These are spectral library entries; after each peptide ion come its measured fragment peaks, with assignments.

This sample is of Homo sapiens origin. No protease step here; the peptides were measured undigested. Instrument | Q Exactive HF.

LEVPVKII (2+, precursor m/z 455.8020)
	129.102 <328>
	132.102 <31> y1
	136.076 <25>
	165.055 <16>
	169.134 <41> internal VP-CO
	178.154 <33>
	182.081 <47>
	184.074 <17>
	197.129 <105> internal VP
	201.124 <19>
	215.140 <441> a2
	226.155 <37>
	228.171 <36> internal VK
	242.187 <17> internal KI
	243.134 <999> b2
	245.186 <23> y2
	247.108 <19>
	296.198 <26> internal VPV
	325.224 <302> internal PVK
	342.203 <66> b3
	369.250 <60>
	373.282 <200> y3
	400.149 <18>
	410.314 <24>
	420.298 <46>
	424.293 <93> internal VPVK
	438.308 <392> internal PVKI
	472.350 <31> y4
	509.382 <16>
	519.367 <40>
	537.377 <161>
	551.393 <27>
	569.403 <834> y5
	648.410 <32> b6-H2O
	666.421 <44> b6
	668.472 <422> y6
	779.505 <70> b7
	797.516 <72> y7
	875.418 <17>
	877.504 <16>
ID confidence: near certain

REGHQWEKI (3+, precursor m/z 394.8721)
	101.071 <83> immonium Q
	104.071 <70>
	110.072 <217> immonium H
	120.081 <75>
	122.081 <289>
	129.103 <803>
	130.065 <166>
	132.102 <188> y1
	136.076 <92>
	146.082 <83>
	159.092 <272> immonium W
	164.092 <340>
	178.151 <204>
	232.191 <204>
	240.135 <278>
	256.191 <144>
	260.198 <190> y2
	274.202 <175>
	343.173 <294> b3
	348.193 <70>
	377.266 <401>
	452.238 <907> a4
	480.233 <943> b4
	497.259 <386>
	571.296 <95>
	575.321 <73> y4
	580.297 <231> a5
	608.292 <999> b5
	749.350 <202>
	766.376 <468> a6
	794.365 <340> b6
	895.418 <198> a7
	906.393 <258> b7-NH3
	923.413 <753> b7
	1052.496 <162>
	1053.587 <112>
	1069.520 <771>
	1165.578 <160>
	1182.602 <212> precursor
	1183.694 <71>
ID confidence: near certain

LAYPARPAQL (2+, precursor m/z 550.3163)
	110.072 <15>
	120.081 <14>
	129.103 <81>
	132.103 <13> y1
	136.076 <265> immonium Y
	157.134 <48> a2
	178.151 <10>
	185.129 <85> b2
	185.166 <16>
	226.156 <11>
	243.135 <10> y2-NH3
	247.112 <23>
	303.172 <20>
	325.200 <10> internal PAR
	348.193 <23> b3
	428.252 <18> y4
	584.354 <12> y5
	593.354 <10>
	621.349 <72> internal PARPAQ
	626.364 <35>
	639.361 <13>
	655.391 <64> y6
	672.385 <19> b6
	735.418 <61> y7-NH3
	752.444 <999> y7
	784.414 <58>
	813.486 <32>
	839.408 <19>
	898.485 <28> y8-NH3
	915.508 <325> y8
	968.449 <15>
	968.535 <15> b9
	986.545 <93> y9
	1275.720 <12>
ID confidence: near certain